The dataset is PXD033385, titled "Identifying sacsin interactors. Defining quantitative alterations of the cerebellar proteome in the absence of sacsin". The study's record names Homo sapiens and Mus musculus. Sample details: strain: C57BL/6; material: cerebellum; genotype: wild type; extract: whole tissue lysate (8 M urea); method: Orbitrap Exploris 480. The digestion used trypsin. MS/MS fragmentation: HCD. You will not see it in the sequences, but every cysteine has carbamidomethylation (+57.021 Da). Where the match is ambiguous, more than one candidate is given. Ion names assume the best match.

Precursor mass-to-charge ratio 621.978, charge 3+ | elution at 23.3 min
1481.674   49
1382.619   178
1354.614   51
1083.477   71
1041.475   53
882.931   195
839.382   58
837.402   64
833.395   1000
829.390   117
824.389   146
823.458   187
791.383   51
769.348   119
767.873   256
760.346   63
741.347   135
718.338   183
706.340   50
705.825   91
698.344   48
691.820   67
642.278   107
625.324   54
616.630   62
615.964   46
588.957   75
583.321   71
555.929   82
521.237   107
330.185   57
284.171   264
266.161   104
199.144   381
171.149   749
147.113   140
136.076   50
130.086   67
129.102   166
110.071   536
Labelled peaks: 147.113 y1, 284.171 y2, 583.321 y5, 698.344 y6, 829.390 y7, 1041.475 y9, 521.237 y9²⁺, 718.338 y12²⁺, 767.873 y13²⁺, 833.395 y14²⁺, 555.929 y14³⁺, 882.931 y15²⁺, 588.957 y15³⁺, 199.144 b2, 330.185 b3, 823.458 b7, 705.825 b12²⁺, 1481.674 b13, 741.347 b13²⁺, 129.102 y1-H2O, 130.086 y1-NH3, 266.161 y2-H2O, 824.389 y14-H2O²⁺, 171.149 a2, 615.964 prec-H2O³⁺, 110.071 immonium H
Sequence: VVMVTRHPDMDEAVHK - 99%
Elemental formula: C79H130N24O24S2
Theoretical neutral mass: 1862.9131 Da
Bonds covered: 12 of 15
Neutral mass: 1862.912 Da
Residues whose order the peaks leave open: T5-H7, P8-D9